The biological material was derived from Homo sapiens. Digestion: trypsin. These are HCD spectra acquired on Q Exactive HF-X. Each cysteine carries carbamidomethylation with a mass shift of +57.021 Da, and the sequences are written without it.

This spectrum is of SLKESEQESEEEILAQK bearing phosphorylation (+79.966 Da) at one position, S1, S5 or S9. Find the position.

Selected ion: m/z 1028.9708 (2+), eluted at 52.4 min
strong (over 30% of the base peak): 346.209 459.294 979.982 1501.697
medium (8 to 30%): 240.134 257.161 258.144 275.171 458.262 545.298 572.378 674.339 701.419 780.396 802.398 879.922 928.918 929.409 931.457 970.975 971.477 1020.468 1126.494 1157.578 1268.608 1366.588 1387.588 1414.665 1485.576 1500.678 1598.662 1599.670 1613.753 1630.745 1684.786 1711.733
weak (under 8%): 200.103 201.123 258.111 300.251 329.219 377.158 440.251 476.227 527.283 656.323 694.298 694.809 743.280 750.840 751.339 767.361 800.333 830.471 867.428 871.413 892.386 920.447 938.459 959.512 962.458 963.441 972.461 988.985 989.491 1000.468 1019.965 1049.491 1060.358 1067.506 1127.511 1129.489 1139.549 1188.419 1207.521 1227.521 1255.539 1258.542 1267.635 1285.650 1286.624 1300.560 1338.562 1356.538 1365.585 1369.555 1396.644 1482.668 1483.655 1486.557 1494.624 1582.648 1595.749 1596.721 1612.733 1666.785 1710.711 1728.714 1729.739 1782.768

The modification lies on S9, hence SLKESEQES(+79.97)EEEILAQK. What is seen for b5 at 545.298, b6 at 674.339 and b7 at 802.398 fits S9 and does not fit S5. It is S9, and not S1, that fits b4 at 458.262, b6 at 674.339 and y13 at 1599.670.

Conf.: very strong
Assigned peaks: 979.982 precursor-H3PO4++, 346.209 y3, 459.294 y4, 1501.697 y13-H3PO4, 458.262 b4, 879.922 y15-H3PO4++, 275.171 y2, 258.144 y2-NH3, 1613.753 b14-H3PO4, 1157.578 y10-H3PO4, 1599.670 y13, 572.378 y5, 1630.745 y14-H3PO4, 1500.678 b13-H3PO4, 257.161 y2-H2O, 1485.576 b12, 1387.588 b12-H3PO4, 674.339 b6, 1020.468 precursor-NH3++, 1366.588 y11-NH3, 802.398 b7, 1711.733 b14, 1684.786 b15-H3PO4, 1598.662 b13, 1414.665 y12-H3PO4, 545.298 b5, 928.918 y15++, 701.419 y6, 1126.494 y9, 440.251 b4-H2O, 1285.650 y11-H3PO4, 959.512 y8, 830.471 y7, 743.280 b12++, 1019.965 precursor-H2O++, 329.219 b3, 694.298 b12-H3PO4++, 1129.489 b10-H3PO4, 656.323 b6-H2O, 1782.768 b15, 1494.624 y12-H2O, 751.339 b13-H3PO4++ iso1, 1000.468 b9-H3PO4, 750.840 b13-H3PO4++, 1365.585 y11-H2O, 1258.542 b11-H3PO4, 1255.539 y10, 201.123 b2, 1710.711 y14-H2O, 200.103 internal AQ, 1356.538 b11, 800.333 y13++, 1728.714 y14, 1582.648 y13-NH3, 527.283 b5-H2O